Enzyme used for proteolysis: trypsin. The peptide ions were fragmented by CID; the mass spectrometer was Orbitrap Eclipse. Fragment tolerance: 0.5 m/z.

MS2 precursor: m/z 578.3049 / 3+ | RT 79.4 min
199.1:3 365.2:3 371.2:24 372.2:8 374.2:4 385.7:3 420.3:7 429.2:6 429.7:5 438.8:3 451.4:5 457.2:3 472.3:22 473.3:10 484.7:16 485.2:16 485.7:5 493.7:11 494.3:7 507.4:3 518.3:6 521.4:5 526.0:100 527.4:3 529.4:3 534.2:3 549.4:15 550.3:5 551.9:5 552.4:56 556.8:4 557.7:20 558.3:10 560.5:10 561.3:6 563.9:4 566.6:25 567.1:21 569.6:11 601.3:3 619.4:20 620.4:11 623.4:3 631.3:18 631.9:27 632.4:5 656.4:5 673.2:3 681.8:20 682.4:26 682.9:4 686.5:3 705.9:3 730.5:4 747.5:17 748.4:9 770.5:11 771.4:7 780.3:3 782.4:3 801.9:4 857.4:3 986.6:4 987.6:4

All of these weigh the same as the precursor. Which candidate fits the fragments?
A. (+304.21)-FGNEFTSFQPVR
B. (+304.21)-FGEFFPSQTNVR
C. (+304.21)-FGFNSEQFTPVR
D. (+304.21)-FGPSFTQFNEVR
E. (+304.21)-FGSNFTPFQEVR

Option C, (+304.21)-FGFNSEQFTPVR.

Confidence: very high
Labelled peaks:
371.2	y3
372.2	y3 isotope
374.2	y6 2+
438.8	y7 2+
472.3	y4
484.7	b6-H2O 2+
493.7	b6 2+
557.7	b7 2+
601.3	y5-H2O
619.4	y5
620.4	y5 isotope
631.3	b8 2+
656.4	b3
681.8	b9 2+
747.5	y6
748.4	y6 isotope
770.5	b4
857.4	b5
986.6	b6